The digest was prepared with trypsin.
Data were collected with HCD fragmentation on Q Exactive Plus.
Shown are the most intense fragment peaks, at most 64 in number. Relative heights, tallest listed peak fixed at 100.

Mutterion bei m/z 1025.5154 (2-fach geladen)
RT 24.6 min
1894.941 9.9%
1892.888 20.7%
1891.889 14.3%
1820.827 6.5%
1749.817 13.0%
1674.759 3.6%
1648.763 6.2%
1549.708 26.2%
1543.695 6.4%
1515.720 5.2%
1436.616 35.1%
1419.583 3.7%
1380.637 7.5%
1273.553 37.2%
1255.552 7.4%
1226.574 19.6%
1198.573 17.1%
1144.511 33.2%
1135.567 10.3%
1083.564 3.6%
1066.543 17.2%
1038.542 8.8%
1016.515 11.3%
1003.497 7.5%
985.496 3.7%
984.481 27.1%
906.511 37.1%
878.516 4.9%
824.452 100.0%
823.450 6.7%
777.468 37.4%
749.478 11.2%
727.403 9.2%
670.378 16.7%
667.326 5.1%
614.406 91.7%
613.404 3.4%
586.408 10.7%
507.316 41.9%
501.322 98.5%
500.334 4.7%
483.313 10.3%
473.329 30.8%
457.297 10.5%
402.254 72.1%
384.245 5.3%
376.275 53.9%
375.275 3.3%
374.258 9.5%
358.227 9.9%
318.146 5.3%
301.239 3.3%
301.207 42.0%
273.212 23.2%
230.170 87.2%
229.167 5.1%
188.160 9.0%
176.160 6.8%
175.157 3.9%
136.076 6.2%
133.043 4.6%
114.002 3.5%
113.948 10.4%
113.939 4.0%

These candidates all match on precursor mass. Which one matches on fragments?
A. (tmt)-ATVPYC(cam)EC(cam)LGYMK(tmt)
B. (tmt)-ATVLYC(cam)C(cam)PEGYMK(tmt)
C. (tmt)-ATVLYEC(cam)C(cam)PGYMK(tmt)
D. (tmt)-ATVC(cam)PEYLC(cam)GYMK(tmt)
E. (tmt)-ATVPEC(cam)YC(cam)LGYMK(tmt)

(C)
Compare the matched b and y ions: 13 for A, 17 for B, 23 for C, 13 for D and 13 for E.

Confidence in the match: 99%
Peak labels: 376.275 y1, 507.316 y2, 670.378 y3, 727.403 y4, 824.452 y5, 984.481 y6, 1144.511 y7, 1273.553 y8, 1436.616 y9, 1549.708 y10, 1648.763 y11, 1749.817 y12, 301.207 b1, 402.254 b2, 501.322 b3, 614.406 b4, 777.468 b5, 906.511 b6, 1066.543 b7, 1226.574 b8, 1380.637 b10, 1543.695 b11, 1674.759 b12, 1255.552 y8-H2O, 1419.583 y9-NH3, 384.245 b2-H2O, 483.313 b3-H2O, 273.212 a1, 374.258 a2, 473.329 a3, 586.408 a4, 749.478 a5, 878.516 a6, 1038.542 a7, 1198.573 a8, 1515.720 a11, 1016.515 precursor-H2O²⁺, 318.146 internal PGY, 133.043 imm C(cam), 136.076 imm Y, 230.170 tag ion